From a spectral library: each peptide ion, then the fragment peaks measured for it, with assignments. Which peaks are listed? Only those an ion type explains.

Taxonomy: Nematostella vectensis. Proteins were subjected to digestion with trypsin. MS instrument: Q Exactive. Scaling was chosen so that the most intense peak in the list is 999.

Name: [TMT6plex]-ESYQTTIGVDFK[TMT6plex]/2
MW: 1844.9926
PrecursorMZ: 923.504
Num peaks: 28
120.081 97 imm F
136.075 99 imm Y
230.169 999 intact tag
331.217 168 a1
359.211 274 b1
376.275 343 y1
418.250 54 a2
446.243 210 b2
523.343 721 y2
581.312 132 a3
609.307 188 b3
638.370 212 y3
709.371 91 a4
737.367 243 b4
737.434 49 y4
794.457 425 y5
838.412 157 b5
907.543 147 y6
921.446 118 b6-H2O
939.459 191 b6
1008.593 126 y7
1024.551 46 a7
1034.531 65 b7-H2O
1052.542 116 b7
1109.638 97 y8
1208.633 82 b9
1323.661 236 b10
1487.786 87 y11
Estimated probability: 99%

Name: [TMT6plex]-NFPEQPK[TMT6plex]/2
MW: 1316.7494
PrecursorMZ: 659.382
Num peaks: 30
101.071 18 imm Q
120.081 19 imm F
227.102 52 internal PE
230.169 659 intact tag
316.217 147 a1
344.212 741 b1
355.160 73 internal PEQ
374.169 13 internal FPE
376.274 131 y1
455.316 12 y2-H2O
463.285 441 a2
473.327 999 y2
487.776 25 y6++
491.280 569 b2
502.227 22 internal FPEQ
583.374 75 y3-H2O
588.331 29 b3
601.385 126 y3
650.374 42 prec-H2O++
689.379 56 a4
700.348 24 b4-NH3
712.417 25 y4-H2O
717.374 222 b4
730.427 71 y4
810.451 28 y5-NH3
817.435 133 a5
827.479 676 y5
828.405 27 b5-NH3
845.432 307 b5
974.546 154 y6
Estimated probability: 99%

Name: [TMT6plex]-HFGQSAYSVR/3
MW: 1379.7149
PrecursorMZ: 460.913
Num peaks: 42
101.071 198 imm Q
110.071 20 imm H
112.087 19 imm R-NH3
120.081 999 imm F
136.075 258 imm Y
158.092 78 y1-NH3
175.118 269 y1
186.087 24 internal GQ
187.107 54 internal SV
205.096 40 internal FG
207.112 34 internal AY-CO
230.169 270 intact tag
233.091 19 internal YS-H2O
235.107 16 internal AY
251.101 29 internal YS
262.644 16 y4++
274.186 40 y2
304.128 22 internal SAY-H2O
322.138 30 internal SAY
339.233 305 a1
344.192 60 y3-NH3
361.218 209 y3
367.228 867 b1
486.301 82 a2
506.270 18 y4-H2O
514.296 118 b2
524.281 320 y4
571.317 402 b3
595.317 204 y5
664.338 27 y6-H2O
671.380 110 a4
682.349 301 y6
699.375 131 b4
758.413 15 a5
768.396 115 b5-H2O
786.406 51 b5
792.397 30 y7-H2O
793.380 60 y7-NH3
810.407 36 y7
839.432 15 b6-H2O
850.401 61 y8-NH3
867.428 46 y8
Estimated probability: 99%

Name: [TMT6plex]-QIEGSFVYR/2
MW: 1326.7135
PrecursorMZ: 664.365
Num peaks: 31
101.071 45 imm Q
102.055 107 imm E
112.087 105 imm R-NH3
120.080 513 imm F
136.075 602 imm Y
157.108 42 y1-H2O
158.092 197 y1-NH3
175.118 999 y1
230.169 890 intact tag
235.143 44 internal VY-CO
263.138 35 internal VY
321.154 379 y2-NH3
330.232 277 a1
338.180 104 y2
443.316 51 a2
471.311 206 b2
584.316 43 y4
600.354 193 b3
657.373 107 b4
671.348 47 y5
716.411 85 a5
726.395 151 b5-H2O
728.369 439 y6
744.405 484 b5
857.411 276 y7
863.478 184 a6
873.462 120 b6-H2O
891.473 598 b6
962.549 73 a7
970.494 405 y8
990.541 358 b7
Estimated probability: 99%

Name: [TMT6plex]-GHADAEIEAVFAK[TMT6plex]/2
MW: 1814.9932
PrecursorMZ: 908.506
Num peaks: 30
110.071 190 imm H
120.080 66 imm F
230.169 999 intact tag
287.190 177 b1
376.274 453 y1
396.254 139 a2
424.248 265 b2
447.310 281 y2
467.290 57 a3
495.285 156 b3
594.378 401 y3
610.312 659 b4
681.349 155 b5
693.445 121 y4
764.482 183 y5
782.397 85 a6
810.391 333 b6
893.527 175 y6
899.498 123 prec-H2O++
923.475 136 b7
1006.608 143 y7
1052.515 375 b8
1123.553 332 b9
1135.653 78 y8
1206.688 282 y9
1222.620 223 b10
1321.712 125 y10
1369.687 122 b11
1392.748 89 y11
1440.732 75 b12
Estimated probability: 99%

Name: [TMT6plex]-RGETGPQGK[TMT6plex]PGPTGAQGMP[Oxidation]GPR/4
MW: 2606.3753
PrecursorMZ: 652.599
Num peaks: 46
101.071 134 imm Q
104.053 181 imm M
155.080 111 internal GP
175.118 117 y1
221.623 148 y4++
230.169 517 intact tag
255.144 114 y2-NH3
286.670 123 b3++
337.194 83 b4++
414.231 117 b6++
415.285 65 internal GK[TMT6plex]
425.212 300 y4-NH3
442.239 600 y4
544.338 118 a3
573.274 68 y5
630.300 606 y6
730.400 250 b5
741.330 105 y7-NH3
758.357 291 y7
829.395 89 y8
886.415 271 y9
927.516 190 a7
955.511 238 b7
987.461 153 y10
1012.532 226 b8
1084.516 217 y11
1141.537 128 y12
1238.587 611 y13
1341.794 539 a9
1352.762 214 b9-NH3
1369.789 999 b9
1466.839 76 b10
1506.837 68 b11-NH3
1523.862 548 b11
1652.865 130 y15
1693.970 80 a13
1721.962 198 b13
1778.985 341 b14
1822.027 245 a15
1850.022 284 b15
1877.978 111 y17
1935.003 69 y18
1950.078 129 a16
1978.079 291 b16
2035.098 481 b17
2166.138 65 b18
Estimated probability: 98%